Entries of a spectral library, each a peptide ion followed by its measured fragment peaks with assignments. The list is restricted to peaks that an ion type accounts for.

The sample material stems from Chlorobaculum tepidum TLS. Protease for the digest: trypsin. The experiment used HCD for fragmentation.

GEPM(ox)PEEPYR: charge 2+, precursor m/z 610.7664
256.129 4 a3
284.124 8 b3
395.691 6 y6 2+
435.235 10 y3
469.205 5 y7 2+
485.734 6 y8-CH4SO 2+
517.734 18 y8 2+
564.279 6 y4
578.767 7 parent-CH4SO 2+
790.372 100 y6
970.463 5 y8-CH4SO
1034.455 4 y8
Estimated confidence: firm, 99%

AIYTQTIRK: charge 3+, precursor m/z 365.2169
212.103 13 internal TQ-H2O
230.113 20 internal TQ
303.213 16 y2
314.201 27 y5-H2O 2+
314.693 26 y5-NH3 2+
399.272 15 y3-NH3
416.299 17 y3
499.299 15 internal QTIR
500.319 17 y4-NH3
517.346 88 y4
627.396 21 y5-H2O
628.380 30 y5-NH3
645.405 100 y5
746.453 76 y6
Estimated confidence: firm, 99%

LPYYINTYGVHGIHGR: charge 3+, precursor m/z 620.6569
183.149 42 a2
211.144 33 b2
232.140 35 y2
233.128 98 internal PY-CO
261.123 61 internal PY
299.139 37 internal YY-CO
327.134 28 internal YY
338.685 57 y6 2+
369.199 21 y3
416.730 14 y8 2+
424.187 35 internal PYY
498.262 28 y9 2+
539.306 74 y5
582.961 47 y15 3+
605.806 35 y11 2+
606.308 41 y11 2+ 13C
662.349 68 y12 2+
676.364 100 y6
743.881 78 y13 2+
816.409 15 y14-H2O 2+
825.415 46 y14 2+
832.453 80 y8
834.414 20 b15-H2O 2+
995.513 55 y9
1096.565 25 y10
1210.607 46 y11
Estimated confidence: firm, 99%

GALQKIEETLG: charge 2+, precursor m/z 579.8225
189.123 75 y2
242.150 90 b3
370.209 20 b4
372.176 22 internal IEE
485.763 17 b9 2+
500.271 16 internal KIEE
593.376 14 b6-H2O
594.354 12 b6-NH3
611.387 48 b6
740.429 44 b7
789.433 17 y7
851.462 14 b8-H2O
852.438 10 b8-NH3
869.471 55 b8
952.508 100 b9-H2O
970.520 80 b9
Estimated confidence: firm, 99%

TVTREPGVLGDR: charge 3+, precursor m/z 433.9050
201.123 22 b2
273.119 5 y2-NH3
330.141 8 y3-NH3
347.167 35 y3
387.198 7 internal TRE
458.271 7 b4
460.251 41 y4
499.771 6 y9 2+
550.297 100 y10 2+
559.319 9 y5
587.315 12 b5
599.830 11 y11 2+
616.341 11 y6
713.394 30 y7
723.380 7 b7-H2O
741.389 33 b7
812.462 14 a8
840.458 10 b8
842.437 7 y8
Estimated confidence: firm, 99%